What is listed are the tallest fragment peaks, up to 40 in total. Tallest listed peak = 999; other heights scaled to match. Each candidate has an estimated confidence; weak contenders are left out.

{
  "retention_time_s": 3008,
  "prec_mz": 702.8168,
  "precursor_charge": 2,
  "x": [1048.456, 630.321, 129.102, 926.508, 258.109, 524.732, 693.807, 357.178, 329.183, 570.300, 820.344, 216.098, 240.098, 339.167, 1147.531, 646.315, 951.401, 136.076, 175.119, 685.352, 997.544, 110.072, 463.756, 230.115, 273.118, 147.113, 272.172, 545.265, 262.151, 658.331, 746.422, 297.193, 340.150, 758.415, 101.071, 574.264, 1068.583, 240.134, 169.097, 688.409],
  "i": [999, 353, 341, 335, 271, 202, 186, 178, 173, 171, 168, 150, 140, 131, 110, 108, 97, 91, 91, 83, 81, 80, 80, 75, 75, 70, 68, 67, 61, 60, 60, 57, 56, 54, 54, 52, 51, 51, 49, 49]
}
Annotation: 175.119 y1, 262.151 y2, 545.265 y5, 646.315 y6, 951.401 y8, 1048.456 y9, 524.732 y9 2+, 1147.531 y10, 574.264 y10 2+, 258.109 b2, 357.178 b3, 240.098 b2-H2O, 339.167 b3-H2O, 340.150 b3-NH3, 101.071 a1, 230.115 a2, 329.183 a3, 693.807 parent-H2O 2+
First choice: QEVPMC(pam)TGPESR [secure]
Modifications: propionamide on C6
Monoisotopic mass: 1403.6173 Da
Cleavages seen: 7 of 11
Protein: Constitutive coactivator of peroxisome proliferator-activated receptor gamma (FAM120B, Q96EK7)
Precursor neutral mass: 1403.619 Da

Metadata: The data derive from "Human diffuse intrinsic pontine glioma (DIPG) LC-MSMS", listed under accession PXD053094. Sample source (organism): Homo sapiens. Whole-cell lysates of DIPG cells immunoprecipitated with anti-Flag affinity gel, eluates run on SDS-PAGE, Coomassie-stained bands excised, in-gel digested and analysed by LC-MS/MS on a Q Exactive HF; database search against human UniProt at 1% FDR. Recorded for this sample: material: anti-Flag immunoprecipitate from whole-cell lysate; extract: Flag affinity pull-down, SDS-PAGE gel bands. Protein digestion was performed with trypsin. The spectra come from Q Exactive HF, and fragmentation was by HCD.